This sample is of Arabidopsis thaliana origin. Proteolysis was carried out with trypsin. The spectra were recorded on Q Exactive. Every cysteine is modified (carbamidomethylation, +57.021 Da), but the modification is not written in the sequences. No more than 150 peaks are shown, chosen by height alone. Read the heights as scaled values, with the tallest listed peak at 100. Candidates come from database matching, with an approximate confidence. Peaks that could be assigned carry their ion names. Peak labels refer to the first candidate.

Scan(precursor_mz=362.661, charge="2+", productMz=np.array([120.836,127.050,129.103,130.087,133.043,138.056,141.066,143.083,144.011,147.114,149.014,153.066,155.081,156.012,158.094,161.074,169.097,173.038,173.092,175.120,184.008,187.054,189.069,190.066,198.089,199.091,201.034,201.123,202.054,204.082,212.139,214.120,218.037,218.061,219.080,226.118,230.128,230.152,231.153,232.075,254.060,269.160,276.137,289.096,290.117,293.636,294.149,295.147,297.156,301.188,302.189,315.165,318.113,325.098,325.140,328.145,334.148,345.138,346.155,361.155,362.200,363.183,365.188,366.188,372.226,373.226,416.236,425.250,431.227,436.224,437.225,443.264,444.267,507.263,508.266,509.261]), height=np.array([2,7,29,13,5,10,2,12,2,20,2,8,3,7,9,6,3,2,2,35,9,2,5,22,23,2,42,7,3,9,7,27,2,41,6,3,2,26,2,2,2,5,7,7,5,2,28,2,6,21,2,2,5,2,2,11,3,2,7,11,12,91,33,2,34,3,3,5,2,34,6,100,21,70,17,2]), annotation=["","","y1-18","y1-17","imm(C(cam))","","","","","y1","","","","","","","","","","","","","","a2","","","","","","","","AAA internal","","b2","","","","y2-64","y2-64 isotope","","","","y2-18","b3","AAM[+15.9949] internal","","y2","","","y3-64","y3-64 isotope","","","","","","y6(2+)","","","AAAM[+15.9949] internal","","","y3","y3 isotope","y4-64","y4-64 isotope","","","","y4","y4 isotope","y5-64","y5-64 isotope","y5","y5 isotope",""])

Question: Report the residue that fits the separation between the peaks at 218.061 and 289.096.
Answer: gap=71.035; residue=alanine (A); residue mass=71.037

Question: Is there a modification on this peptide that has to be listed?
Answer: Yes. What should be reported: oxidation on M6.

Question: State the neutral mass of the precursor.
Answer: A neutral mass of 723.307 Da follows from (m/z − 1.00728) × 2.

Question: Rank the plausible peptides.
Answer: GCAAAM[+15.9949]K (confidence 0.99)

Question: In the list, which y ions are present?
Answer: y1, y2, y3, y4, y5 and y6.

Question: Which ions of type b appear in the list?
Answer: b2 and b3.